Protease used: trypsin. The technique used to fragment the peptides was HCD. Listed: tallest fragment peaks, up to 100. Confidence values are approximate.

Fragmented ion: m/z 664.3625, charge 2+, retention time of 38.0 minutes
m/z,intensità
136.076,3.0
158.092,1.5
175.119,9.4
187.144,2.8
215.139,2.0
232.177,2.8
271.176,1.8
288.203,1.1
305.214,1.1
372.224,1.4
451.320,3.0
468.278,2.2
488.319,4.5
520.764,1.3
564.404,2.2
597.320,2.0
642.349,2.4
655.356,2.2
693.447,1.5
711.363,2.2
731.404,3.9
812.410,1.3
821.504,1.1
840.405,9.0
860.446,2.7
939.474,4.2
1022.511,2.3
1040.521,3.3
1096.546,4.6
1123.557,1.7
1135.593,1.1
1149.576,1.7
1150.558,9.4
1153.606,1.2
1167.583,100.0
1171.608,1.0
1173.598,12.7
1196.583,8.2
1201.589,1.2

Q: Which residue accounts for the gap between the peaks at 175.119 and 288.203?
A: The peaks are 113.084 apart, matching leucine or isoleucine (L/I) with residue mass 113.084.

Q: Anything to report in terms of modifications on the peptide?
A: Yes, it bears a TMTpro tag on the N-terminus.

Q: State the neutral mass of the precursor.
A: It is 1326.710 Da, since (m/z − 1.00728) × 2 gives that value.

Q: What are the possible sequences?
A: {"[TMTpro]-YENEVTLR": "99%"}

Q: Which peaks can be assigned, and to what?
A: imm. Y (136.076), y1-NH3 (158.092), y1 (175.119), y2-NH3 (271.176), y2 (288.203), intact tag (305.214), y3-NH3 (372.224), b1 (468.278), y4 (488.319), b2 (597.320), parent-H2O(2+) (655.356), b3 (711.363), y6 (731.404), a4 (812.410), b4 (840.405), y7 (860.446), b5 (939.474), b6-H2O (1022.511), b6 (1040.521), b7-H2O (1135.593), b7 (1153.606)